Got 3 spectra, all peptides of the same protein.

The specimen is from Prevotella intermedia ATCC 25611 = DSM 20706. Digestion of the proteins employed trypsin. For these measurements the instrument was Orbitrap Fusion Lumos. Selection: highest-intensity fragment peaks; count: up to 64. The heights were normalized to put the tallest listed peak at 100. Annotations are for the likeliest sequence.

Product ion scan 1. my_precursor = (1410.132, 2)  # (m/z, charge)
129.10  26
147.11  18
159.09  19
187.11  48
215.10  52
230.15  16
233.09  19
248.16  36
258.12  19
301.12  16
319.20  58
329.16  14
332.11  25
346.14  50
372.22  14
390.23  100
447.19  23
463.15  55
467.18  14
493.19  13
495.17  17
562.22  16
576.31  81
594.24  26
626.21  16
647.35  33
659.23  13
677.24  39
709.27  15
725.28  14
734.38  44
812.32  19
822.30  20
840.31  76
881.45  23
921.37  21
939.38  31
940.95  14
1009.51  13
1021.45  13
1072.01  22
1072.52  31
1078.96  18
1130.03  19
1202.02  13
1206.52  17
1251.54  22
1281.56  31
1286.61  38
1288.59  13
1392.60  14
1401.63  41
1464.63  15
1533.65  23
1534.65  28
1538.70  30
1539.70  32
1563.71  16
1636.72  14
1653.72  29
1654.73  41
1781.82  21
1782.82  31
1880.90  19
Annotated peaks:
129.10: y1-18
147.11: y1
159.09: Imm-W
187.11: a2
215.10: b2
230.15: y2-18
233.09: int(MT)
248.16: y2
258.12: int(AW)
319.20: y3
329.16: int(AWA)
332.11: int(TDD)
346.14: b3
372.22: y4-18
390.23: y4
447.19: b4
463.15: int(MTDD)
493.19: int(DDYV)
495.17: int(TDDY)
562.22: b5
576.31: y5
647.35: y6
659.23: b6-18
677.24: b6
734.38: y7
812.32: a7
822.30: b7-18
840.31: b7
881.45: y8
921.37: b8-18
939.38: b8
940.95: y16^2
1009.51: y9
1072.01: y18^2
1072.52: y18^2 13C
1206.52: b20-18^2
1281.56: b11
1286.61: y11
1401.63: y12
1533.65: b13
1534.65: b13 13C
1538.70: y13
1539.70: y13 13C
1653.72: y14
1654.73: y14 13C
1781.82: y15
1782.82: y15 13C
1880.90: y16
Top candidate: DVMTDDYVVKDHDYNQFSAWAATK (confidence 0.99)

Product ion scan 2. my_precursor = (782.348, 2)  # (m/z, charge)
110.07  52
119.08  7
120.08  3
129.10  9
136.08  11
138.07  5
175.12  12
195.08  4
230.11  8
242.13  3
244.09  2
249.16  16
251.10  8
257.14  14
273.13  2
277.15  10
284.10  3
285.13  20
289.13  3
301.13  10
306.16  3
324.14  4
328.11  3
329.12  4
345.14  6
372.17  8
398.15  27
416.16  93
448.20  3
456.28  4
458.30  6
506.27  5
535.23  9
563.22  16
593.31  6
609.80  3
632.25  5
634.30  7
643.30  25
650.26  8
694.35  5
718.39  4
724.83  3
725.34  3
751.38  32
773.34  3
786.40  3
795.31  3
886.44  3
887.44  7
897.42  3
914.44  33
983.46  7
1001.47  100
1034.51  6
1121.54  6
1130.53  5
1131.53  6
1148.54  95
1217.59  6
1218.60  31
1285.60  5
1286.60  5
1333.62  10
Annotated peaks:
110.07: Imm-H
120.08: Imm-F
136.08: Imm-Y
175.12: y1
251.10: a2
257.14: int(HF-28)
273.13: int(YH-28)
285.13: int(HF)
289.13: y2-17
301.13: int(YH)
306.16: y2
372.17: int(HFS)
398.15: b3-18
416.16: b3
448.20: int(YHF)
506.27: y4
535.23: a4
563.22: b4
593.31: y5
632.25: b5-18
634.30: y11-18^2
643.30: y11^2
650.26: b5
694.35: y6
724.83: y12^2
725.34: y12^2 13C
751.38: y7
773.34: precursor-18^2
795.31: b6-18
914.44: y8
983.46: y9-18
1001.47: y9
1130.53: y10-18
1131.53: y10-18 13C
1148.54: y10
1285.60: y11
1286.60: y11 13C
Top candidate: DYHFSYGTSSIMR (confidence 0.99)

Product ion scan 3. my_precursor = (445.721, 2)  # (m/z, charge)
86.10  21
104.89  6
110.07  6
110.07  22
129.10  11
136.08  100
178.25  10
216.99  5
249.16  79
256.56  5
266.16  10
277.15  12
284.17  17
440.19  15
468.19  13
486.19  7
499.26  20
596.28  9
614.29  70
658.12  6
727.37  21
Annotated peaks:
86.10: Imm-L/I
110.07: Imm-H
129.10: y1-18
136.08: Imm-Y
249.16: a2
266.16: y2-18
277.15: b2
284.17: y2
499.26: y5
596.28: y6-18
614.29: y6
727.37: y7
Top candidate: YIDGSAHK (confidence 0.99)

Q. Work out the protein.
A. RagB/SusD family nutrient uptake outer membrane protein (CUB97_06185, A0A2M8M9H4).

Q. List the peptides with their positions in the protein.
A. DYHFSYGTSSIMR (65-77), DVMTDDYVVKDHDYNQFSAWAATK (80-103), YIDGSAHK (367-374).

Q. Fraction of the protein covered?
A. Coverage = 45/539 residues = 8%.